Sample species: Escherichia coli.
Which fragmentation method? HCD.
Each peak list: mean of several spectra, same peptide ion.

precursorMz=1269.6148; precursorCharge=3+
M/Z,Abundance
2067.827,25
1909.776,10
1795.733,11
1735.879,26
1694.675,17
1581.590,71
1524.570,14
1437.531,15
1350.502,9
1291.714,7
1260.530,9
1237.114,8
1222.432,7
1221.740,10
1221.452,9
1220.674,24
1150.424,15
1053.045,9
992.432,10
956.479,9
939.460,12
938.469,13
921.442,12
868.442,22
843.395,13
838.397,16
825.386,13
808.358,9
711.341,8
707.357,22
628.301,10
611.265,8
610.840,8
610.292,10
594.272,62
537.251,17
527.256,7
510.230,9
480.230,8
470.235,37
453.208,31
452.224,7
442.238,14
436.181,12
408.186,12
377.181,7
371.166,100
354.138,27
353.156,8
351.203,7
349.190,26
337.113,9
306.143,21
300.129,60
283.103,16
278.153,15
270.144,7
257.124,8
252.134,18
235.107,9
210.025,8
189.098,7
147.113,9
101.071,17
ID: AYAAPMMQQPAQSN(deam)AAAPATVPSMEAPAAAEISGHIVR (prob. 0.60)
Identified fragments:
101.071: imm Q
235.107: b2+
278.153: a3+
306.143: b3+
349.190: a4+
377.181: b4+
610.840: y12++
868.442: y17++
992.432: b9+
1220.674: y12+
1291.714: y13+
1735.879: y17+